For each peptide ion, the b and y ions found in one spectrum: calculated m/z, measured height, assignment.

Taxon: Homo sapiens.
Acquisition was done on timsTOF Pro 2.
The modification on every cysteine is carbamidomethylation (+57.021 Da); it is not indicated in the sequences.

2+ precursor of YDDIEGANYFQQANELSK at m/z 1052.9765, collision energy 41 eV
234.14	84	y2+
279.10	100	b2+
347.23	26	y3+
394.12	81	b3+
476.27	60	y4+
507.21	39	b4+
590.31	68	y5+
636.25	35	b5+
661.35	29	y6+
693.27	99	b6+
764.31	44	b7+
789.41	70	y7+
878.35	59	b8+
917.47	58	y8+
1041.42	33	b9+
1064.54	59	y9+
1227.60	47	y10+
1316.54	25	b11+
1341.64	69	y11+
1412.68	38	y12+
1469.70	47	y13+
1598.74	30	y14+

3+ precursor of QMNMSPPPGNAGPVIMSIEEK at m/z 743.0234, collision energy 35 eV
523.28	100	y9++
605.31	40	y5+
689.27	37	b6+
736.35	15	y6+
769.90	49	y15++
818.42	46	y16++
849.44	50	y7+
861.94	39	y17++
940.40	37	b9+
948.51	36	y8+
1045.56	37	y9+
1102.58	28	y10+
1125.48	33	b11+
1173.62	46	y11+

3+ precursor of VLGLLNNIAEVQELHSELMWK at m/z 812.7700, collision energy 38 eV
213.16	96	b2+
270.18	47	b3+
333.19	78	y2+
383.27	90	b4+
464.23	48	y3+
496.35	73	b5+
577.32	72	y4+
586.79	97	y9++
650.82	62	y10++
700.36	66	y11++
764.88	100	y12++
793.39	59	y6+
800.40	53	y13++
837.52	41	b8+
856.94	83	y14++
913.96	82	y15++
930.45	44	y7+
930.50	23	b17++
970.98	50	y16++
1027.52	50	y17++
1043.53	17	y8+
1084.06	51	y18++
1112.58	72	y19++
1172.58	23	y9+
1264.73	19	b12+
1300.64	36	y10+
1399.70	32	y11+
1528.75	29	y12+

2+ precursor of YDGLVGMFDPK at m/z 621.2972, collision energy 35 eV
244.17	45	y2+
279.10	39	b2+
336.12	100	b3+
359.19	24	y3+
449.20	39	b4+
506.26	53	y4+
548.27	40	b5+
637.30	28	y5+
694.32	80	y6+
793.39	91	y7+
906.48	16	y8+
963.50	42	y9+
998.43	4	b9+
1078.52	46	y10+

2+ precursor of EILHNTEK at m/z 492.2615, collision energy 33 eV
243.13	95	b2+
276.16	89	y2+
491.25	62	y4+
628.30	36	y5+
708.37	43	b6+
741.39	100	y6+
837.41	81	b7+

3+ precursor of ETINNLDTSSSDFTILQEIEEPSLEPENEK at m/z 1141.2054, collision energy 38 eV
276.16	45	y2+
390.20	54	y3+
521.76	34	y9++
572.27	29	b5+
586.28	40	y10++
616.29	100	y5+
685.35	41	b6+
707.34	20	y12++
745.34	64	y6+
800.38	27	b7+
835.89	39	y14++
858.42	32	y7+
892.43	9	y15++
901.43	24	b8+
945.45	19	y8+
988.46	31	b9+
999.50	11	y17++
1042.51	47	y9+
1073.03	27	y18++
1130.55	32	y19++
1162.52	13	b11+
1171.55	4	y10+
1174.06	17	y20++
1217.58	23	y21++
1277.55	5	b12+
1300.59	16	y11+
1413.67	23	y12+
1424.62	21	b13+
1425.67	18	y25++
1542.72	39	y13+
1638.75	18	b15+

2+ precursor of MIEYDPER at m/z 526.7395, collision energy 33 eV
401.21	100	y3+
516.24	50	y4+
679.30	57	y5+
808.35	53	y6+
921.43	35	y7+

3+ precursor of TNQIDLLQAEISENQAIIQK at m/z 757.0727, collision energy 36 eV
275.17	16	y2+
344.16	100	b3+
388.26	17	y3+
457.24	60	b4+
501.34	42	y4+
572.27	30	b5+
572.38	20	y5+
685.35	41	b6+
700.44	43	y6+
798.44	15	b7+
814.48	36	y7+
926.49	38	b8+
943.52	34	y8+
1030.55	87	y9+
1126.57	23	b10+
1143.64	37	y10+
1343.72	16	y12+
1471.78	31	y13+

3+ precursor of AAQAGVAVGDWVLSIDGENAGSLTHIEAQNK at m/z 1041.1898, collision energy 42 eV
271.14	42	b3+
342.18	48	b4+
399.20	100	b5+
460.25	81	y4+
498.27	74	b6+
569.30	65	b7+
589.29	47	y5+
668.37	51	b8+
691.85	63	y13++
702.38	51	y6+
725.39	41	b9+
898.94	48	y17++
942.46	44	y18++
1210.60	58	b25++
1227.60	73	y23++
1268.66	35	y12+
1277.13	55	y24++
1312.65	19	y25++
1362.19	38	y26++
1382.70	29	y13+
1426.21	55	y28++

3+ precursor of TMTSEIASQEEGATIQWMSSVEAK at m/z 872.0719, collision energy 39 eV
334.14	53	b3+
376.19	100	y7++
421.18	26	b4+
446.26	91	y4+
533.29	51	y5+
550.22	61	b5+
620.32	85	y6+
663.30	61	b6+
734.34	95	b7+
751.37	76	y7+
821.37	78	b8+
937.44	77	y8+
949.43	31	b9+
976.46	70	y18++
1065.50	64	y9+
1078.47	49	b10+
1191.56	51	y22++
1207.51	47	b11+
1279.64	10	y11+
1436.62	52	b14+
1549.71	79	b15+

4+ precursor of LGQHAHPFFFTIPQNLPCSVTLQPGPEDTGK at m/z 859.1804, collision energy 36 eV
323.66	79	y6++
400.69	40	y8++
420.21	34	y4+
444.73	53	b8++
518.26	55	b9++
591.80	48	b10++
642.32	50	b11++
644.33	21	b6+
646.30	13	y6+
698.86	67	b12++
703.33	100	y7+
793.38	38	y15++
800.38	42	y8+
811.42	70	b14++
868.44	28	b15++
924.98	29	b16++
928.44	14	y9+
973.51	50	b17++
1019.50	38	y19++
1041.52	24	y10+
1097.04	8	b19++
1142.57	26	y11+
1146.57	41	b20++
1182.58	23	b10+
1317.67	33	b23++
1396.72	6	b12+
1499.74	15	y27++
1585.75	16	y15+

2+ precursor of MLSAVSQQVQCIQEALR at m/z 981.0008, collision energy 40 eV
288.20	57	y2+
332.16	98	b3+
359.24	100	y3+
403.20	86	b4+
488.28	78	y4+
502.27	37	b5+
589.30	47	b6+
616.34	40	y5+
717.36	17	b7+
729.43	23	y6+
845.42	8	b8+
889.46	39	y7+
944.49	8	b9+
1017.51	98	y8+
1072.55	27	b10+
1116.58	51	y9+
1244.64	50	y10+
1372.70	41	y11+
1459.73	29	y12+
1473.72	14	b13+
1602.76	19	b14+

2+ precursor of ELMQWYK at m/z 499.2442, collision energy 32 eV
310.18	36	y2+
496.26	100	y3+
624.31	40	y4+
688.31	21	b5+
755.35	28	y5+
868.44	35	y6+

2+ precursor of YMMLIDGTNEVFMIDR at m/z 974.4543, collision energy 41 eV
426.15	100	b3+
539.24	80	b4+
681.34	12	y5+
1181.56	72	y10+
1296.59	88	y11+
1409.67	60	y12+